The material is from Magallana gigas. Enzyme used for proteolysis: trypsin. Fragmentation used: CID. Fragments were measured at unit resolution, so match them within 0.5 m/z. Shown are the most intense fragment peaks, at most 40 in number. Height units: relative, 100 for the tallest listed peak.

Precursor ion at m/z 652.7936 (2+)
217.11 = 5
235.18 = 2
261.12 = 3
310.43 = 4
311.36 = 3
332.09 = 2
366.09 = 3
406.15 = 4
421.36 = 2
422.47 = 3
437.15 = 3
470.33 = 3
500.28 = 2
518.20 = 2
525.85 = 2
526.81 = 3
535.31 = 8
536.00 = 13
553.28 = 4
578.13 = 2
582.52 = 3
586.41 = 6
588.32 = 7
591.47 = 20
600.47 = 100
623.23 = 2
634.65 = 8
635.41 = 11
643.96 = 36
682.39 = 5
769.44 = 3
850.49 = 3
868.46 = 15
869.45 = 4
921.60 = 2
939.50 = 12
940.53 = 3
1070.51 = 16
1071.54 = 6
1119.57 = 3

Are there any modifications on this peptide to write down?
The answer is no.

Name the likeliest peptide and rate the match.
GKHTEESVAMES
Est. probability: 99%

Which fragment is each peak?
235.18 [y2], 366.09 [y3], 437.15 [y4], 1119.57 [y10], 553.28 [b5], 682.39 [b6], 769.44 [b7], 868.46 [b8], 939.50 [b9], 1070.51 [b10], 536.00 [b10^2+], 600.47 [b11^2+], 217.11 [y2-H2O], 518.20 [y5-H2O], 406.15 [b4-H2O], 535.31 [b5-H2O], 850.49 [b8-H2O], 921.60 [b9-H2O], 591.47 [b11-H2O^2+], 643.96 [parent-H2O^2+], 869.45 [b8 iso1], 940.53 [b9 iso1], 1071.54 [b10 iso1]

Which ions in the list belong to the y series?
y2, y3, y4 and y10.

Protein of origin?
60S ribosomal protein L26 (CGI_10028812, K1QJ08), residues 1061 to 1072; number of other genes with the same peptide: 7.